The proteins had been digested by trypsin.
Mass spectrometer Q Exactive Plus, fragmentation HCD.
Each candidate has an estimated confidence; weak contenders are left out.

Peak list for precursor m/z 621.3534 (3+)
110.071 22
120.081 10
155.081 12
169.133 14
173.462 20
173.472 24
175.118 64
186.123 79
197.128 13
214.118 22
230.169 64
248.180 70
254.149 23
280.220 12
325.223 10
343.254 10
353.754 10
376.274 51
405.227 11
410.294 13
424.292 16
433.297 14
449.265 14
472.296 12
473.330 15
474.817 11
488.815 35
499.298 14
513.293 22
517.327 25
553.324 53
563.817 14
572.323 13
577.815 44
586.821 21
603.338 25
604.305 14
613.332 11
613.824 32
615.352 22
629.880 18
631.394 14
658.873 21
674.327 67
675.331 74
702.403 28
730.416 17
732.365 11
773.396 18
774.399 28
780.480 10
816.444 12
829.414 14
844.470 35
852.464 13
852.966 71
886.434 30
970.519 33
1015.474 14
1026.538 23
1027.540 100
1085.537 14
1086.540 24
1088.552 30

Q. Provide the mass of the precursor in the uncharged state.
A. That works out to 1861.038 Da: (m/z − 1.00728) × 3.

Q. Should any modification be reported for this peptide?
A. Yes, specifically a TMT 6/10/11-plex tag on the N-terminus and a TMT 6/10/11-plex tag on K1.

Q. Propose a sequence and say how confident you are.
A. (tmt)-K(tmt)FLEGPQGSGIDR, 99%

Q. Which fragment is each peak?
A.
imm F: 120.08
y1+: 175.12
whole tag: 230.17
b3++: 424.29
b4++: 488.82
b5++: 517.33
y6+: 604.31
p-H2O+++: 615.35
b7++: 629.88
b10++: 730.42
y7+: 732.37
y8+: 829.41
b12++: 844.47
y9+: 886.43
y10+: 1015.47

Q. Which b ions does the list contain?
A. b3, b4, b5, b7, b10 and b12.

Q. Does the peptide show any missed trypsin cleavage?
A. Total missed: 1 (after K1).

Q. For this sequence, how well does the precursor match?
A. We calculate m/z 621.3561, so the error is -4.3 ppm.